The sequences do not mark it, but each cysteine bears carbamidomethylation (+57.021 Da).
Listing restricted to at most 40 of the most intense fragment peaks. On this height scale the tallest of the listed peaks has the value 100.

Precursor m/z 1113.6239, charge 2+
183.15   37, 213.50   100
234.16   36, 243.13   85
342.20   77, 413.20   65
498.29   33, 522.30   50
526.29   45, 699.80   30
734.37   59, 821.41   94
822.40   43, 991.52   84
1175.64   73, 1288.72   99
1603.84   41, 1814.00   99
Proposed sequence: LEVAPISDIIAIK(+42.01)SPDTFVR
Confidence: firm, 99%
Runners-up: none
Modified residues: acetylation on K13; Formula: C102H168N24O31; Calculated monoisotopic mass: 2225.2307 Da; Share of listed intensity explained: 76%; Bond coverage: 10 of 19; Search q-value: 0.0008; Protein: Electron transfer flavoprotein subunit alpha, mitochondrial (ETFA, P13804); Protein's organism: Homo sapiens; Neutral mass: 2225.233 Da
Annotated peaks: y11 1288.72, y16 1814.00, y7 821.41, b2 243.13, y8 991.52, b3 342.20, y10 1175.64, int(PISD) 413.20, y6 734.37, y4 522.30, int(PISDI) 526.29, y14 1603.84

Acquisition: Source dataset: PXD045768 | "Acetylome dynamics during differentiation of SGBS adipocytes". Species sampled: Homo sapiens. Experimental condition: strain: SGBS; material: differentiating adipocytes (cells); treatment: adipogenic differentiation; extract: acetyl-lysine immunoaffinity enriched peptides. The enzyme used for digestion was trypsin. Instrument of acquisition: Q Exactive HF.